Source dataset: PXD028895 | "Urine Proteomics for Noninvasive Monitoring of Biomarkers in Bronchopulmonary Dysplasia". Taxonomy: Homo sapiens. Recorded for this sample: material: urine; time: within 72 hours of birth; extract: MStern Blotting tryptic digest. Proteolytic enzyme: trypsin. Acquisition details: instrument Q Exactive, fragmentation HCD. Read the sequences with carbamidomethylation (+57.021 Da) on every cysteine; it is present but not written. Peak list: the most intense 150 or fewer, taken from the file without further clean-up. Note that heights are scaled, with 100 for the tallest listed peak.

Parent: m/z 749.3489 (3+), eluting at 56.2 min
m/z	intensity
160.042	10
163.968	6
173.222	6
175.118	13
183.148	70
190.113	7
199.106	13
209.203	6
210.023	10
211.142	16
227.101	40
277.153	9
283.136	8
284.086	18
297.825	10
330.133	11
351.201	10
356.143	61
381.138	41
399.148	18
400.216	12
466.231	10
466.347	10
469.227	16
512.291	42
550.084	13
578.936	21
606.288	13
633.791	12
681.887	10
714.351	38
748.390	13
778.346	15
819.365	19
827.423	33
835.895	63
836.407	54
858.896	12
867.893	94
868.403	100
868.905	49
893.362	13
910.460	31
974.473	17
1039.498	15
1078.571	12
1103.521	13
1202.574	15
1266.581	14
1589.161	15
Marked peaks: 175.118: y1; 512.291: y4; 714.351: y6; 827.423: y7; 974.473: y8; 1103.521: y9; 1266.581: y10; 633.791: y10++; 819.365: y13++; 867.893: y14++; 399.148: b4; 1202.574: y10-CH4SO; 835.895: y14-CH4SO++; 858.896: y14-H2O++; 284.086: b3-H2O; 381.138: b4-H2O; 356.143: internal-PEE; 469.227: internal-IPEE
Best hit: EGDPIPEELYEM(ox)LSDHSIR
Confidence: very strong
Molecular formula: C96H148N24O36S; Mass error: +1.8 ppm; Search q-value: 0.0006; Taxon: Homo sapiens; Neutral mass: 2245.025 Da